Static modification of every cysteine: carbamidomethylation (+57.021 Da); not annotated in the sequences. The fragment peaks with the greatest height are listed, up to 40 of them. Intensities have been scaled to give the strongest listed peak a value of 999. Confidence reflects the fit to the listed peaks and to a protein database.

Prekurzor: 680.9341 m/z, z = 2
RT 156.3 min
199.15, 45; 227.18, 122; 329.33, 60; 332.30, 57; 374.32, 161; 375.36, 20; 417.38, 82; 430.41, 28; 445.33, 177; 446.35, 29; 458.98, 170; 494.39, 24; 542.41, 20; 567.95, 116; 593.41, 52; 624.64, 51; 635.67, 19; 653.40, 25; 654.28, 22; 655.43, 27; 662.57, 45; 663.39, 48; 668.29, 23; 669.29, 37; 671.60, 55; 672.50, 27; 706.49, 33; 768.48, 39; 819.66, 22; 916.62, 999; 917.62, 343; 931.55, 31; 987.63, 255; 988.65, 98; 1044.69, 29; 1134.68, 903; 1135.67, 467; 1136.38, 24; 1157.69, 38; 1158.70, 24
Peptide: ILFAPIIYIIGK
Match confidence: very strong
Could also be: nothing close
PTMs: none | Theoretical neutral mass: 1359.8530 Da | Error: +0.5 ppm | Share of listed intensity explained: 91% | Bond coverage: 10 of 11 | Source protein: Retinol dehydrogenase 13 (A0A8W8I872) | Stretches of unproven order: G11-K12
Fragment assignments: y4 (430.41), y5 (593.41), y6 (706.49), y7 (819.66), y8 (916.62), y8 2+ (458.98), y9 (987.63), y9 2+ (494.39), y10 (1134.68), y10 2+ (567.95), y11 2+ (624.64), b2 (227.18), b3 (374.32), b4 (445.33), b5 (542.41), b6 (655.43), b7 (768.48), b8 (931.55), b9 (1044.69), b10 (1157.69), a2 (199.15), a4 (417.38), b3 M+1 (375.36), b4 M+1 (446.35), y8 M+1 (917.62), y9 M+1 (988.65), y10 M+1 (1135.67), b10 M+1 (1158.70)

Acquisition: The sample was obtained from Magallana gigas. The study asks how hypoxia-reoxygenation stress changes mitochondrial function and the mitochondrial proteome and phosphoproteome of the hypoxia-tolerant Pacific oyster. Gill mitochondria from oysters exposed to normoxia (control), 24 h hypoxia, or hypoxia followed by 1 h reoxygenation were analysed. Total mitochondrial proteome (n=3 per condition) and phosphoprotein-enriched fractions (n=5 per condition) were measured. The sample: material: gill mitochondria; extract: phosphoprotein-enriched mitochondrial proteins. Proteolysis: trypsin. Which fragmentation method? CID. Fragments were measured at unit resolution, so match them within 0.5 m/z.